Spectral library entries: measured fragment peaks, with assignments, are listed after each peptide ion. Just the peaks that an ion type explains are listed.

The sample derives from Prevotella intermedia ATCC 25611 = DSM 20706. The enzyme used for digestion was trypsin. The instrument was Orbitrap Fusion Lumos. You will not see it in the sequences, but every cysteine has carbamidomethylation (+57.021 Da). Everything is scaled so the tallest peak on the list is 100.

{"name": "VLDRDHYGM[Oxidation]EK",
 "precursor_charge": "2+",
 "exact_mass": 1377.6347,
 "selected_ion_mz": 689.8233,
 "peaks": [[129.102, 9, "y1-H2O"], [258.144, 4, "y2-H2O"], [276.155, 5, "y2"], [416.214, 7, "y4-CH4SO"], [478.733, 9, "b8(2+)"], [480.213, 7, "y4"], [526.231, 7, "y8(2+)"], [552.249, 8, "b9(2+)"], [599.314, 13, "b5"], [643.274, 5, "y5"], [657.824, 100, "precursor-CH4SO(2+)"], [680.819, 10, "precursor-H2O(2+)"], [736.371, 12, "b6"], [780.337, 6, "y6"], [871.438, 7, "a7"], [899.434, 9, "b7"], [956.455, 9, "b8"]]}
Estimated probability: 99%

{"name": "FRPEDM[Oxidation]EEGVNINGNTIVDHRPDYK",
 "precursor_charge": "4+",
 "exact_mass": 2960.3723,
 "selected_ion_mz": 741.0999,
 "peaks": [[120.080, 13, "imm. F"], [129.102, 38, "y1-H2O"], [147.113, 10, "y1"], [200.139, 23, "internal NI-CO"], [214.118, 13, "internal VN"], [228.135, 12, "internal NI"], [287.150, 41, "b2-NH3"], [304.177, 48, "b2"], [310.176, 42, "y2"], [396.670, 26, "b6(2+)"], [461.190, 12, "b7(2+)"], [522.257, 19, "y4"], [525.714, 17, "b8(2+)"], [530.271, 11, "b4"], [554.224, 33, "b9(2+)"], [603.757, 31, "b10(2+)"], [622.325, 10, "y10(2+)"], [645.298, 35, "b5"], [678.357, 13, "y5"], [679.352, 10, "y11(2+)"], [707.857, 39, "y12(2+)"], [755.873, 14, "y13-H2O(2+)"], [756.368, 23, "y13-NH3(2+)"], [764.878, 100, "y13(2+)"], [792.334, 35, "b6"], [815.415, 90, "y6"], [821.420, 41, "y14(2+)"], [869.442, 10, "y15-H2O(2+)"], [869.930, 25, "y15-NH3(2+)"], [878.442, 100, "y15(2+)"], [921.377, 38, "b7"], [927.982, 15, "y16(2+)"], [930.444, 25, "y7"], [947.974, 21, "y17-NH3(2+)"], [948.476, 29, "y17-NH3(2+) isotope"], [956.486, 58, "y17(2+)"], [1012.490, 19, "y8-NH3"], [1029.511, 27, "y8"], [1050.418, 36, "b8"], [1107.439, 59, "b9"], [1206.507, 19, "b10"], [1320.555, 20, "b11"]]}
Estimated probability: 99%

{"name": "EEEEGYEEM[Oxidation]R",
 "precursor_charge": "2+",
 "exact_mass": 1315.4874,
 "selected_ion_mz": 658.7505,
 "peaks": [[102.055, 28, "a1"], [136.075, 22, "imm. Y"], [175.119, 15, "y1"], [231.097, 47, "a2"], [241.082, 94, "b2-H2O"], [259.092, 45, "b2"], [298.103, 20, "internal EEG-H2O"], [316.114, 13, "internal EEG"], [322.154, 20, "y2"], [370.125, 28, "b3-H2O"], [387.199, 8, "y3-CH4SO"], [451.197, 28, "y3"], [516.241, 19, "y4-CH4SO"], [562.228, 13, "y4-H2O"], [580.240, 55, "y4"], [679.303, 10, "y5-CH4SO"], [736.326, 57, "y6-CH4SO"], [743.303, 24, "y5"], [800.323, 100, "y6"], [865.367, 24, "y7-CH4SO"], [911.358, 12, "y7-H2O"], [929.367, 28, "y7"], [994.411, 33, "y8-CH4SO"], [1058.407, 36, "y8"]]}
Estimated probability: 99%